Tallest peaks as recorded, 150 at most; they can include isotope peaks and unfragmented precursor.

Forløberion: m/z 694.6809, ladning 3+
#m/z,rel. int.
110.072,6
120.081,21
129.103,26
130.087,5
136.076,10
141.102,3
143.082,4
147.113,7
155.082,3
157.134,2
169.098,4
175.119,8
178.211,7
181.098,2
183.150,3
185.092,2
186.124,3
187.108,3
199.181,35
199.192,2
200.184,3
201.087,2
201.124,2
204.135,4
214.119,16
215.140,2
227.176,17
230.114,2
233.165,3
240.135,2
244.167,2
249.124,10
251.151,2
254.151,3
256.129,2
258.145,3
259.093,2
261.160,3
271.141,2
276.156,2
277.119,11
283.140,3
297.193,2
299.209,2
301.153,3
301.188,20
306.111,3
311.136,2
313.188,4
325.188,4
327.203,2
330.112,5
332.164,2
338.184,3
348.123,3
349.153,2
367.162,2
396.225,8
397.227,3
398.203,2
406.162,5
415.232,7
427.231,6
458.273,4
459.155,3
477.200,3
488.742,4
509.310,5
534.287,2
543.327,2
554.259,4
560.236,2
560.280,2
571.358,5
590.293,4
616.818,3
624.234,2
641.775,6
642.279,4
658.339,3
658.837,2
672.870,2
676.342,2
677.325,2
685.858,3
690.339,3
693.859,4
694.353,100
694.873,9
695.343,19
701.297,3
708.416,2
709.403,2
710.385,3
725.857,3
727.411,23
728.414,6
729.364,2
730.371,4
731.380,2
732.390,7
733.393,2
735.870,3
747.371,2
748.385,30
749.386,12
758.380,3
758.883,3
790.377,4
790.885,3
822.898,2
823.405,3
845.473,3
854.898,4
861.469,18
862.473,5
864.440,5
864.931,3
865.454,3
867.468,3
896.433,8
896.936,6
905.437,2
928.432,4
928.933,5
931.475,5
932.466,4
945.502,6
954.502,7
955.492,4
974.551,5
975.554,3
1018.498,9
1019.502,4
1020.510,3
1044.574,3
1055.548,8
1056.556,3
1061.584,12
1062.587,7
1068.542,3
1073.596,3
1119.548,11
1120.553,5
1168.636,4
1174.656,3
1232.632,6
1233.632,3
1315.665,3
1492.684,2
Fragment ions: y1 147.11; y2 204.14; y3 301.19; y4 415.23; y5 543.33; y7 727.41; y9 931.48; y10 1018.50; y11 1119.55; y11^2 560.28; y12 1232.63; y12^2 616.82; y13^2 690.34; y14^2 725.86; y15^2 790.38; y16^2 854.90; y17^2 928.43; b2 227.18; y1-18 129.10; y1-17 130.09; y2-18 186.12; y2-17 187.11; y4-18 397.23; y4-17 398.20; y7-18 709.40; y7-17 710.39; y9-64 867.47; y10-64 954.50; y11-64 1055.55; y12-64 1168.64; y13-64 1315.67; y13-64^2 658.34; y14-64^2 693.86; y15-64^2 758.38; y16-64^2 822.90; y17-64^2 896.43; a2 199.18; internal PSK 313.19; internal EAM(+15.99)-18 330.11; internal AM(+15.99)L 332.16; internal EAM(+15.99) 348.12; internal FEE 406.16; internal PSKN 427.23; internal FEEA 477.20; F immonium 120.08; a2 13C 200.18; y13-64^2 13C 658.84; y7 13C 728.41; y15-64^2 13C 758.88; y15^2 13C 790.89; y16-64^2 13C 823.41; y17-64^2 13C 896.94; y17^2 13C 928.93; y9 13C 932.47; y10-64 13C 955.49; y10 13C 1019.50; y10 13C2 1020.51; y11-64 13C 1056.56; y11 13C 1120.55; y12 13C 1233.63
Call: LLFEEAM(+15.99)LTSGM(+15.99)PSKNPGK
Match probability: 99%
Competing matches: none found
Modifications: oxidation on M7 and oxidation on M12; Chemical formula: C90H148N22O30S2; Calculated monoisotopic mass: 2081.0173 Da; Precursor mass error: +1.7 ppm; Share of listed intensity explained: 42%; Order taken from the database: G11-M12, P13-S14

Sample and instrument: The material is from Borreliella burgdorferi. Experimental condition: run type: fraction series; strain: B31-5A4; extract: total proteome, high pH reversed-phase fractionation; fraction: fraction 12.